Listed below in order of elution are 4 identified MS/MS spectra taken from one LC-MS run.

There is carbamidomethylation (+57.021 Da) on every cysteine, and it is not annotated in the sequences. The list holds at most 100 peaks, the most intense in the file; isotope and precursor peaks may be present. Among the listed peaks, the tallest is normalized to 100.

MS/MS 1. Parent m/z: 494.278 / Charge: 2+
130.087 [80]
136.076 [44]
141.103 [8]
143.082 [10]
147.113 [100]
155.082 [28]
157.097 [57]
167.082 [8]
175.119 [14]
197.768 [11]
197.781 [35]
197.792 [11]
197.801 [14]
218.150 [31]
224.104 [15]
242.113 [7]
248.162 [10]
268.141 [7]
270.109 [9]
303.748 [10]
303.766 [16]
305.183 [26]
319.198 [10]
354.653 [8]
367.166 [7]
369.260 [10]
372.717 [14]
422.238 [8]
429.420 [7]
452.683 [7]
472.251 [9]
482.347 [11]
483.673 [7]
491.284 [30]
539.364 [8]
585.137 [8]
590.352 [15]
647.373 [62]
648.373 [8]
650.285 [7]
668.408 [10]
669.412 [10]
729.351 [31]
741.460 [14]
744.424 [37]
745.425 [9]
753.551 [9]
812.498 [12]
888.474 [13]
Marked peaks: 147.113 -> y(1); 218.150 -> y(2); 305.183 -> y(3); 491.284 -> y(5); 590.352 -> y(6); 647.373 -> y(7); 744.424 -> y(8); 372.717 -> y(8)^2; 888.474 -> y(10); 157.097 -> b(2); 130.087 -> y(1)-NH3; 155.082 -> internal PG; 224.104 -> internal GSP-H2O; 242.113 -> internal GSP; 648.373 -> y(7) 13C; 745.425 -> y(8) 13C
Candidate: VGSPGVSVSAK
Match probability: 0.99
Molecular formula: C42H74N12O15
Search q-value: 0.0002
Stretches of unproven order: S7-V8

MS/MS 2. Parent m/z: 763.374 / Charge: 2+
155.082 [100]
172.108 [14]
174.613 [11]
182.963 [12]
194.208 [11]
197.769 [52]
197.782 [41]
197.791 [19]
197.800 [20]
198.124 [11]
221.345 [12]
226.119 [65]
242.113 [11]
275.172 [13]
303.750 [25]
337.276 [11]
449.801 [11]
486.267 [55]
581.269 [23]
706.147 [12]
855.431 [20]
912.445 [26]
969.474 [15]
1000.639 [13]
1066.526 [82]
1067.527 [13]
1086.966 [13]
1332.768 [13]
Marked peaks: 275.172 -> y(2); 486.267 -> y(4); 855.431 -> y(8); 912.445 -> y(9); 969.474 -> y(10); 1066.526 -> y(11); 226.119 -> internal PGA; 242.113 -> internal SPG; 581.269 -> internal PGSQPN; 1067.527 -> y(11) 13C
Candidate: FSPGAPGGPGSQPNQK
Match probability: 0.90
Molecular formula: C66H100N20O22
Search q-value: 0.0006
Stretches of unproven order: F1-A5, P9-Q12, P13-N14, Q15-K16

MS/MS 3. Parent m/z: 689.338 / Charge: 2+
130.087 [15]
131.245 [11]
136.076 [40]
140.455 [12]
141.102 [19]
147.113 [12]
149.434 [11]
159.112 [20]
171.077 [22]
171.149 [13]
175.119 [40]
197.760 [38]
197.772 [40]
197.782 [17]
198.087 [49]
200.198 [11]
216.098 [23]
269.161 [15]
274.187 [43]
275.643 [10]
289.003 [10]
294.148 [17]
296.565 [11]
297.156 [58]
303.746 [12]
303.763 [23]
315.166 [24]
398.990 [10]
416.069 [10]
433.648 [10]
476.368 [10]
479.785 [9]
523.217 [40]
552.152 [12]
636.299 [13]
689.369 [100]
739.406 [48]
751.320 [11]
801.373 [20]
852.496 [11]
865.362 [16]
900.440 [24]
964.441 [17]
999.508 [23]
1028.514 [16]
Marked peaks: 147.113 -> y(1); 294.148 -> y(2); 523.217 -> y(5); 636.299 -> y(6); 751.320 -> y(7); 865.362 -> y(8); 964.441 -> y(9); 216.098 -> b(3); 315.166 -> b(4); 130.087 -> y(1)-NH3; 801.373 -> y(8)-CH4SO; 900.440 -> y(9)-CH4SO; 999.508 -> y(10)-CH4SO; 198.087 -> b(3)-H2O; 297.156 -> b(4)-H2O
Candidate: GASVVVNDLGGDM(ox)K
Match probability: 0.99
Molecular formula: C56H96N16O22S
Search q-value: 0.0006
Stretches of unproven order: G1-S3, G10-D12

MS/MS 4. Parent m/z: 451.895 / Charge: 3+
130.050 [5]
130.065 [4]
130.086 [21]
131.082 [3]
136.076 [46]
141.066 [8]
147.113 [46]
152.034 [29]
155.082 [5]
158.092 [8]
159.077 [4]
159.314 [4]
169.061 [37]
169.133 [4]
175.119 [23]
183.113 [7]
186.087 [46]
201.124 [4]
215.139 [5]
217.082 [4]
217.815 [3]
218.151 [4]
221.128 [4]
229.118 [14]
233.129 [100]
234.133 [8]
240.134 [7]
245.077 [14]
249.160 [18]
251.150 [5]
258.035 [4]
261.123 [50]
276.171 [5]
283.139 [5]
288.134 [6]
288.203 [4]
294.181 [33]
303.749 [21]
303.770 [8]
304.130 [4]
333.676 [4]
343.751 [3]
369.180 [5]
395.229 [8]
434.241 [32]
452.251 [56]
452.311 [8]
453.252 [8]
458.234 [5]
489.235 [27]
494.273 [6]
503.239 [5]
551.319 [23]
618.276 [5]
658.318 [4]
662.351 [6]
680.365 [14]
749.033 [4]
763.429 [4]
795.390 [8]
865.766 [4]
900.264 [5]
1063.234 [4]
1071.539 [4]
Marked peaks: 147.113 -> y(1); 294.181 -> y(2); 395.229 -> y(3); 551.319 -> y(5); 680.365 -> y(6); 795.390 -> y(7); 1071.539 -> y(9); 186.087 -> b(2); 283.139 -> b(3); 130.086 -> y(1)-NH3; 276.171 -> y(2)-H2O; 434.241 -> y(4)-H2O; 662.351 -> y(6)-H2O; 169.061 -> b(2)-NH3; 158.092 -> a(2); 131.082 -> internal GT-CO; 141.066 -> internal GT-H2O; 159.077 -> internal GT; 201.124 -> internal ID-CO; 217.082 -> internal DE-CO; 229.118 -> internal ID; 233.129 -> internal PY-CO; 245.077 -> internal DE; 261.123 -> internal PY; 489.235 -> internal PYID; 618.276 -> internal PYIDE; 136.076 -> imm. Y; 234.133 -> internal PY-CO 13C
Candidate: GQPYIDEVGTFK
Match probability: 0.99
Molecular formula: C62H92N14O20
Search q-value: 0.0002
Stretches of unproven order: G1-Q2, Y4-I5, V8-G9

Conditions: Sample from Equus caballus. Conditions of this sample: material: dental pulp of cheek tooth; extract: guanidine hydrochloride extract. The protein sample was treated with trypsin for digestion. The spectra were recorded on Q Exactive HF.